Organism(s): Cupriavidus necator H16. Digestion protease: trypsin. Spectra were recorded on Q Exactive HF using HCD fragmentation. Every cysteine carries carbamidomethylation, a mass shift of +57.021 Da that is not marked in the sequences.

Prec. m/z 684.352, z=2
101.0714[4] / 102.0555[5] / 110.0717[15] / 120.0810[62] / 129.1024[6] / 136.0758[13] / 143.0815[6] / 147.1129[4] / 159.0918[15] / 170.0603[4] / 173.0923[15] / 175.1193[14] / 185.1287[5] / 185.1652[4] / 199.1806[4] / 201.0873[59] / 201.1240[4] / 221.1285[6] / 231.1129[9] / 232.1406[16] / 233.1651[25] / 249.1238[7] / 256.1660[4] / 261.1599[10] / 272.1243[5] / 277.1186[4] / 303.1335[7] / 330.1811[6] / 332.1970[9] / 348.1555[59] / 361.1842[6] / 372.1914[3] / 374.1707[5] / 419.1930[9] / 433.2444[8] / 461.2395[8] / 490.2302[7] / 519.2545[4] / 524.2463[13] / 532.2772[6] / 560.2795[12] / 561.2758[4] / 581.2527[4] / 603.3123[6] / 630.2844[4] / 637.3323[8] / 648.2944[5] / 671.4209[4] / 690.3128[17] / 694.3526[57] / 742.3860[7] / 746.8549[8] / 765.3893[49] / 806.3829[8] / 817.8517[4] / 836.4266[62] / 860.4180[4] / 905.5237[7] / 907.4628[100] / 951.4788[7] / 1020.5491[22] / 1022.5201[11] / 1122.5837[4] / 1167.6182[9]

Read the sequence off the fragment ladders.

For precursor m/z 684.352 and charge 2+: neutral mass 1366.689 Da.

Here is the y series, read from the C-terminus and starting from water plus a proton (19.018):
y1 175.1193: +156.1015 = R
y2 232.1406: +57.0213 = G
y3 361.1842: +129.0436 = E
y4 524.2463: +163.0621 = Y
y5 637.3323: +113.0860 = L/I
y6 694.3526: +57.0203 = G
y7 765.3893: +71.0367 = A
y8 836.4266: +71.0373 = A
y9 907.4628: +71.0362 = A
y10 1020.5491: +113.0863 = L/I
y11 1167.6182: +147.0691 = F
Last y ion to whole peptide (MH+): 200.08 = perhaps A + E (order unknown)

The b series goes from the N-terminus, and its starting value is a proton (1.007):
b2 201.0873: +200.0800 = perhaps A + E (order unknown)
b3 348.1555: +147.0682 = F
b4 461.2395: +113.0840 = L/I
b5 532.2772: +71.0377 = A
b6 603.3123: +71.0351 = A

Sequence with mass gaps: (200.0800 Da)FLAAAGLYEGR. Mass does not tell L from I, so L stands for either.

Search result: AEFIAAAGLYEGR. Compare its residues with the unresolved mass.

200.0800: AE, 200.080 by calculation
The whole peptide comes to 1366.688 Da, against 1366.689 measured.

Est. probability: 99%
Ion assignments:
102.0555,immonium E
120.0810,immonium F
136.0758,immonium Y
143.0815,int AA
173.0923,a2
175.1193,y1
185.1287,int IA
201.0873,b2
232.1406,y2
233.1651,int FI-CO
249.1238,int EF-CO
256.1660,int IAA
261.1599,int FI
277.1186,int EF
332.1970,int FIA
348.1555,b3
361.1842,y3
433.2444,a4
461.2395,b4
524.2463,y4
532.2772,b5
603.3123,b6
637.3323,y5
694.3526,y6
765.3893,y7
836.4266,y8
907.4628,y9
1020.5491,y10
1167.6182,y11